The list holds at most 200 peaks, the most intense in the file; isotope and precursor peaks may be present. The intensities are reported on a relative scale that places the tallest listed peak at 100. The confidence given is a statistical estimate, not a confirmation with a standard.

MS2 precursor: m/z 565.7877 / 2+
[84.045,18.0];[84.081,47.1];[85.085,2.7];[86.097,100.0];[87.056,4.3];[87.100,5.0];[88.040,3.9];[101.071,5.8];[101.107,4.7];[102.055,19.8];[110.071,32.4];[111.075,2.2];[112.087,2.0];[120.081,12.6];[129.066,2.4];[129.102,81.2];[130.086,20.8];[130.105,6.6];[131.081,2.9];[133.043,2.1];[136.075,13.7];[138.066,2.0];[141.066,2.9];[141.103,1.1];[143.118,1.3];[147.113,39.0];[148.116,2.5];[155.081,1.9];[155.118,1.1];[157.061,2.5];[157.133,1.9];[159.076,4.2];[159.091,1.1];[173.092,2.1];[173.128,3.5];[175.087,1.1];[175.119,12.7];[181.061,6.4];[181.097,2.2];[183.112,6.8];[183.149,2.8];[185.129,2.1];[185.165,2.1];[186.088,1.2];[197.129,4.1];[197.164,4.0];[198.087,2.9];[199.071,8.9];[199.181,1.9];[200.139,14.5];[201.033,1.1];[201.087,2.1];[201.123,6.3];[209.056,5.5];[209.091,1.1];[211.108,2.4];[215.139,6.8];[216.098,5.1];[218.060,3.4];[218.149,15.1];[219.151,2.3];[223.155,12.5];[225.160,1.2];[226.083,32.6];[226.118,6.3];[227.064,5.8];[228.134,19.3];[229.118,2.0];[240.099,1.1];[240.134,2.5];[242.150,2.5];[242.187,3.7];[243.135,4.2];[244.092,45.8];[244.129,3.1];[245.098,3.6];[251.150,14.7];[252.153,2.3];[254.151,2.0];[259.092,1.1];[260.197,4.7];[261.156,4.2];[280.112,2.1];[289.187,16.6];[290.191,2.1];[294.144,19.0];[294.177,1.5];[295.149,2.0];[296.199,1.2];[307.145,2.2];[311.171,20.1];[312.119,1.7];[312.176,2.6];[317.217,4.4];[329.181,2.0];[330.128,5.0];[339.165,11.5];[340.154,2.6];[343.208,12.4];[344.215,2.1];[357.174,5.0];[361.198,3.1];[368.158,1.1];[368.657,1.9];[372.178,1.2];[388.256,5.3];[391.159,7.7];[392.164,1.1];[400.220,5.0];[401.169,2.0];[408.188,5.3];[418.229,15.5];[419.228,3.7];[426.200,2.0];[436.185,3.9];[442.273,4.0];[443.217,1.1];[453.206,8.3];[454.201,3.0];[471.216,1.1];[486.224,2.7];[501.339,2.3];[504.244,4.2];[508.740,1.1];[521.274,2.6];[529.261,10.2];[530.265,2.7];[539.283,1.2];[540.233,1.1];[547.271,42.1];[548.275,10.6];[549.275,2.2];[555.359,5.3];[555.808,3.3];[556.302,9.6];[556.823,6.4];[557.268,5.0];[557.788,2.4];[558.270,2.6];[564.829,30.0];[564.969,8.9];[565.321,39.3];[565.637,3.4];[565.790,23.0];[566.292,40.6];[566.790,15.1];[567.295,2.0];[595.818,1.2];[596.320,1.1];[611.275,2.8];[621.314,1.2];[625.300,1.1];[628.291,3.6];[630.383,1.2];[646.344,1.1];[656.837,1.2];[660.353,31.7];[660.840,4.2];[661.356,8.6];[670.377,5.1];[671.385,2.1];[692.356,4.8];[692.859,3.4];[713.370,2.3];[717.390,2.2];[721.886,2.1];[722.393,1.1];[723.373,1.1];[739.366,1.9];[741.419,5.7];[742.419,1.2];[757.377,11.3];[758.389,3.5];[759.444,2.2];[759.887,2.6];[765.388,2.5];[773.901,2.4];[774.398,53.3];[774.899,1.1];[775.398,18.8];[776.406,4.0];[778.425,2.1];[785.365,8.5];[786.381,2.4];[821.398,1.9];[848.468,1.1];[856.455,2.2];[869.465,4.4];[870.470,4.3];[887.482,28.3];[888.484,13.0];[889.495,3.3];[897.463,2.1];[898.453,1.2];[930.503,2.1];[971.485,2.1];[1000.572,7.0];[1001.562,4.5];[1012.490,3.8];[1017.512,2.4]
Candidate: ENINIEEAAK, very strong, 99%
Precursor error: -0.6 ppm
Share of listed intensity explained: 57%
Marked peaks: 84.045: imm E-H2O; 84.081: imm K-NH3; 85.085: imm K-NH3 iso1; 86.097: imm L/I; 87.056: imm N; 87.100: imm L/I iso1; 101.107: imm K; 102.055: a(1); 129.102: y(1)-H2O; 130.086: y(1)-NH3; 130.105: y(1)-H2O iso1; 147.113: y(1); 148.116: y(1) iso1; 173.092: internal EA-CO; 200.139: y(2)-H2O; 201.087: internal EA; 201.123: y(2)-NH3; 215.139: internal IE-CO; 216.098: a(2); 218.149: y(2); 219.151: y(2) iso1; 226.083: b(2)-H2O; 227.064: b(2)-NH3; 228.134: internal NI; 243.135: internal IE; 244.092: b(2); 245.098: b(2) iso1; 259.092: internal EE; 289.187: y(3); 290.191: y(3) iso1; 312.119: internal EEA-H2O; 329.181: a(3); 330.128: internal EEA; 339.165: b(3)-H2O; 357.174: b(3); 372.178: internal IEE; 400.220: y(4)-H2O; 418.229: y(4); 453.206: b(4)-H2O; 471.216: b(4); 529.261: y(5)-H2O; 530.265: y(5)-H2O iso1; 547.271: y(5); 548.275: y(5) iso1; 549.275: y(5) iso2; 565.790: p^2; 660.353: y(6); 661.356: y(6) iso1; 757.377: y(7)-NH3; 774.398: y(7); 775.398: y(7) iso1; 776.406: y(7) iso2; 869.465: y(8)-H2O; 870.470: y(8)-H2O iso1; 887.482: y(8); 888.484: y(8) iso1; 889.495: y(8) iso2
Apparently also in the isolation window: KLEQEIAGLK/2 at m/z 564.83, with 242.187: b(2); 260.197: y(2); 317.217: y(3); 388.256: y(4); 501.339: y(5); 630.383: y(6); 1000.572: y(9)

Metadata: The analysed material came from Nasonia vitripennis. Digestion enzyme: trypsin. These spectra were measured on Q Exactive HF.